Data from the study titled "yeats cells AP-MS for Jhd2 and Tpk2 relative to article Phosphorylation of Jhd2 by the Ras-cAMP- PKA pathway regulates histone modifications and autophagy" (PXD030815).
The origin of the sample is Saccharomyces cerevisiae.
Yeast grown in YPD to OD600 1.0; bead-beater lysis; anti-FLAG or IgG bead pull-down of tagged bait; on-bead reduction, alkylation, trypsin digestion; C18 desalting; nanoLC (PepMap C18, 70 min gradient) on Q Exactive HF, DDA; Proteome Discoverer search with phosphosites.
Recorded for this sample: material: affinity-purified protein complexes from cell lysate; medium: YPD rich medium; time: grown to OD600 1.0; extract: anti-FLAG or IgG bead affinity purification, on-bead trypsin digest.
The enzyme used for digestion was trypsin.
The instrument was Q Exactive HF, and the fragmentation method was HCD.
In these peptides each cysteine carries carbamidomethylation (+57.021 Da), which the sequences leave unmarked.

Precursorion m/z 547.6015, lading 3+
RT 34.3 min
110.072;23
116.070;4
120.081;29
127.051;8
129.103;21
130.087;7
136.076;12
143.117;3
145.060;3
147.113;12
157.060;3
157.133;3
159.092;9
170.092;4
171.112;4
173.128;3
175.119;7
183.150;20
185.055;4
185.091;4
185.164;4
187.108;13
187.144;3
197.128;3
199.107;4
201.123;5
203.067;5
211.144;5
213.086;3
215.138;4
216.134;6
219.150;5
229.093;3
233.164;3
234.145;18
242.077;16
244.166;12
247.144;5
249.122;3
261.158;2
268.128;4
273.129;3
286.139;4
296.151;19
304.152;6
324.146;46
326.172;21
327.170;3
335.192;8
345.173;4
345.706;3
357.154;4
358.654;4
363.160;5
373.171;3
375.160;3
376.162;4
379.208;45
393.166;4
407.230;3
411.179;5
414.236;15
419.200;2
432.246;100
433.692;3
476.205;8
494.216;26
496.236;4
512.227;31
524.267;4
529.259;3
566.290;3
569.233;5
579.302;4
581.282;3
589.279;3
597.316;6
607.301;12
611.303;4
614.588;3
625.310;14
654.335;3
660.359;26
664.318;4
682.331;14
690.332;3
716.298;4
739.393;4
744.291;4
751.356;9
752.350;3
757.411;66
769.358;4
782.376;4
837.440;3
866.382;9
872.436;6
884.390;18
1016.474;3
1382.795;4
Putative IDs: {"HWSTLGSDPLDPTSK": 0.99}
Mods: none | Molecular formula: C72H109N19O25 | Precursor error: -0.9 ppm | Share of listed intensity explained: 74% | Bonds covered: 12 of 14 | Protein's organism: Saccharomyces cerevisiae | Specificity: one end was not made by the enzyme | Order not shown by the fragments: H1-W2, L10-D11
Identified fragments: 110.072 [H immonium], 127.051 [int GS-18], 129.103 [y1-18], 130.087 [y1-17], 143.117 [int LG-28], 145.060 [int GS], 147.113 [y1], 171.112 [int LG], 183.150 [int PL-28], 185.055 [int SD-18], 185.091 [int DP-28], 187.144 [int TL-28], 197.128 [int TL-18], 199.107 [int PT], 203.067 [int SD], 211.144 [int PL], 213.086 [int DP], 215.138 [int TL], 216.134 [y2-18], 234.145 [y2], 268.128 [int PTS-18], 286.139 [int PTS], 296.151 [a2], 304.152 [b5-18^2], 324.146 [b2], 326.172 [int DPL], 335.192 [y3], 373.171 [int LGSD], 379.208 [y7^2], 393.166 [b3-18], 411.179 [b3], 414.236 [y4-18], 432.246 [y4], 433.692 [b8-18^2], 494.216 [b4-18], 512.227 [b4], 529.259 [y5-18], 597.316 [a5], 607.301 [b5-18], 611.303 [int PLDPTS], 625.310 [b5], 654.335 [a6], 660.359 [y6], 664.318 [b6-18], 682.331 [b6], 739.393 [y7-18], 751.356 [b7-18], 757.411 [y7], 769.358 [b7], 866.382 [b8-18], 872.436 [y8], 884.390 [b8]